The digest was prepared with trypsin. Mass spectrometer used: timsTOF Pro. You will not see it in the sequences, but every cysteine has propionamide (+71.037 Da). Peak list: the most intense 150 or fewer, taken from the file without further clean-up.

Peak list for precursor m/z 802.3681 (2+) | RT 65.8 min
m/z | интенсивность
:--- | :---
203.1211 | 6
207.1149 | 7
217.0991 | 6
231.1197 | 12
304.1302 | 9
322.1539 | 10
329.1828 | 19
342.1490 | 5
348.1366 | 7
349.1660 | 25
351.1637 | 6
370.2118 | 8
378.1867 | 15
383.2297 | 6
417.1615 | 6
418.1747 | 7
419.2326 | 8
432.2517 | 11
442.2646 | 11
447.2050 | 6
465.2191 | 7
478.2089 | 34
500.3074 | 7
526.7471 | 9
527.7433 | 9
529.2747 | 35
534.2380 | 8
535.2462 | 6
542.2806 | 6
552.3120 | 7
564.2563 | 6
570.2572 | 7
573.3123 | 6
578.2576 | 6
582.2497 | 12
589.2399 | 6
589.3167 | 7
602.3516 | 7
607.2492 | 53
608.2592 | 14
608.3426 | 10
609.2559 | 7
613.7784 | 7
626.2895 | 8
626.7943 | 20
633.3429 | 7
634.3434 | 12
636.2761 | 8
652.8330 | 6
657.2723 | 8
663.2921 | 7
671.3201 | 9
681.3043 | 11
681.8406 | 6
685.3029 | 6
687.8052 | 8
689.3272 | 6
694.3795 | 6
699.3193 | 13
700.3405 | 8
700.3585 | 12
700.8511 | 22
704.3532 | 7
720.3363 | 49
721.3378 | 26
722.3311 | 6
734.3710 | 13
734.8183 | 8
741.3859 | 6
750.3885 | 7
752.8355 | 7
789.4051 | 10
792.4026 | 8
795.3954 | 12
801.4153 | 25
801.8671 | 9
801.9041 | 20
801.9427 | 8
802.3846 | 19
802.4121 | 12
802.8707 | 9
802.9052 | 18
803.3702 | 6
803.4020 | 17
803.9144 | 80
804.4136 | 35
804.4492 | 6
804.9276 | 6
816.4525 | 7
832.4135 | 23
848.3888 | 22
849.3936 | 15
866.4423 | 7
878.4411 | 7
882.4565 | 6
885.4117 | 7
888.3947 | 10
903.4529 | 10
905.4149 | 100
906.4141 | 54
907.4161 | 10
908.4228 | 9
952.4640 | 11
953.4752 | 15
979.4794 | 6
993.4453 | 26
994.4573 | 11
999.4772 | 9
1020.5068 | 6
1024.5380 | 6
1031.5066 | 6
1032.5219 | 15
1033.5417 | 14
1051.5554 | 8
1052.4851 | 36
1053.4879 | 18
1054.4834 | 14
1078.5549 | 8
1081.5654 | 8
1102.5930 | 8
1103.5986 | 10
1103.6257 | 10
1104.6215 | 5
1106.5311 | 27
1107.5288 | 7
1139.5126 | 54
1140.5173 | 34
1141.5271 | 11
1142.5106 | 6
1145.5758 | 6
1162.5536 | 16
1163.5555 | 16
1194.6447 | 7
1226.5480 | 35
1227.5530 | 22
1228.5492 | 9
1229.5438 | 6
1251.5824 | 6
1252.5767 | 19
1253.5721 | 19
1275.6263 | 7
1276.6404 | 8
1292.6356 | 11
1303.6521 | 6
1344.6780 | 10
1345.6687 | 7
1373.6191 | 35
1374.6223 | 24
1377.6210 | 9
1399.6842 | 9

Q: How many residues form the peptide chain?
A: Residue count: 13.

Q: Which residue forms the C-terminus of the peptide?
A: R, arginine.

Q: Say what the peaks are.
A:
ion	m/z
y2 +CR	349.1660
y3 +E	478.2089
y4 +E	607.2492
y5 +I	720.3363
y6 +Q	848.3888
y7 +G	905.4149
y8 +F	1052.4851
y8++	526.7471
y9 +S	1139.5126
y9++	570.2572
y10 +S	1226.5480
y10++	613.7784
y11 +F	1373.6191
y12++ +M	752.8355
b2 +VM	231.1197
b3 +F	378.1867
b4 +S	465.2191
b6 +SF	699.3193
y4-H2O	589.2399
y7-NH3	888.3947
b4-H2O	447.2050
b5-H2O	534.2380
b6-H2O	681.3043
b9-H2O	979.4794
a2	203.1211
a6	671.3201
y5 iso1	721.3378
y6 iso1	849.3936
y7 iso1	906.4141
y7 iso2	907.4161
y7 iso3	908.4228
y8 iso1	1053.4879
y8 iso2	1054.4834
y9 iso1	1140.5173
y9 iso2	1141.5271
y10 iso1	1227.5530
y10 iso2	1228.5492
y10 iso3	1229.5438
y11 iso1	1374.6223

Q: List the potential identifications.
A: VMFSSFGQIEECR
Estimated probability: 99%